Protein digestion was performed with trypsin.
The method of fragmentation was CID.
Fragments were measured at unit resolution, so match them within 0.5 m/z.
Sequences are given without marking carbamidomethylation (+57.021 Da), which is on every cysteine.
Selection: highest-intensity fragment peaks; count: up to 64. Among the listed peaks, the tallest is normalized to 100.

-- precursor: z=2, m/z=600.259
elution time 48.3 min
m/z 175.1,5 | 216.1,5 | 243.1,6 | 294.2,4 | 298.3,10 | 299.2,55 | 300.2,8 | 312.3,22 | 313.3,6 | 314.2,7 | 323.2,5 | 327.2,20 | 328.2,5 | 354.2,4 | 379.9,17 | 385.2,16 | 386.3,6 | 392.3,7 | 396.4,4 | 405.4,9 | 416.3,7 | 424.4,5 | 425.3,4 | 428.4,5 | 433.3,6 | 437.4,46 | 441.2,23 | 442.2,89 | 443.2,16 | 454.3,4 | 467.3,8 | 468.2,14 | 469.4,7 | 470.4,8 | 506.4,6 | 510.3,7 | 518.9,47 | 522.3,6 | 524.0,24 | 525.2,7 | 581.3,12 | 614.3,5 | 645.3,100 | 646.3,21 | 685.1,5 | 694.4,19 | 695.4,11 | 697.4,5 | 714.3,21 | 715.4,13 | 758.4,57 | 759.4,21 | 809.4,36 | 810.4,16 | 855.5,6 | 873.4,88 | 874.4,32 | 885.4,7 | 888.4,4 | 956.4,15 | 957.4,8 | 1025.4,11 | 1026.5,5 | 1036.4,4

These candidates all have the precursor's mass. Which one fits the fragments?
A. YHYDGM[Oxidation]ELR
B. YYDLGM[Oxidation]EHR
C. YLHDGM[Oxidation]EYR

(B)

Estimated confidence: 99%
Identified fragments: 175.1 y1; 294.2 y2-H2O; 299.2 a2; 312.3 y2; 323.2 y5 2+; 327.2 b2; 379.9 y6 2+; 437.4 y7 2+; 441.2 y3; 442.2 b3; 443.2 b3 M+1; 518.9 y8 2+; 645.3 y5; 646.3 y5 M+1; 758.4 y6; 855.5 y7-H2O; 873.4 y7; 874.4 y7 M+1; 888.4 b7; 1025.4 b8; 1026.5 b8 M+1; 1036.4 y8